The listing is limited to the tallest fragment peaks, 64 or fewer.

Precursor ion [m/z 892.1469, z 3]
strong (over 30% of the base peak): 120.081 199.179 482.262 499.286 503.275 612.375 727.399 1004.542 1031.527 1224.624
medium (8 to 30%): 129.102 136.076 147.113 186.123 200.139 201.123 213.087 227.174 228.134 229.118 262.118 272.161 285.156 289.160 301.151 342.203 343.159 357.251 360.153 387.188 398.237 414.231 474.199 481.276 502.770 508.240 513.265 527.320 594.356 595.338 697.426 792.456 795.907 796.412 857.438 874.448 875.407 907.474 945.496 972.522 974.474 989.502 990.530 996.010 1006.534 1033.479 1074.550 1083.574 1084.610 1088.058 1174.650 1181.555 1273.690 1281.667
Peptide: IIDSAIATFDELIAKVNNKDVDNR, probability 90%
PTMs: none
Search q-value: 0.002
Source protein: Uncharacterized protein (Celly_0510, F0RA16)
Species: Cellulophaga lytica
Observed mass: 2673.419 Da
Interpreted peaks: 120.081 -> Imm-F; 199.179 -> a2; 227.174 -> b2; 272.161 -> int. SAI; 289.160 -> y2; 342.203 -> b3; 387.188 -> int. IDSA; 482.262 -> b5-H2O; 595.338 -> b6-H2O; 945.496 -> y16^2+; 974.474 -> y8; 996.010 -> y17^2+; 1031.527 -> y18^2+; 1088.058 -> y19^2+; 1224.624 -> y22^2+

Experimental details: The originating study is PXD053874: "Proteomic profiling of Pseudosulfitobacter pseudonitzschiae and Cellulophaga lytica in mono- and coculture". Species in the dataset: Cellulophaga lytica and Pseudosulfitobacter pseudonitzschiae. Sample conditions: material: cells from agar colonies; medium: RMAR agar (1.2% agar). Protease used: trypsin. Mass spectrometer: Orbitrap Exploris 480. Fragmentation method: HCD.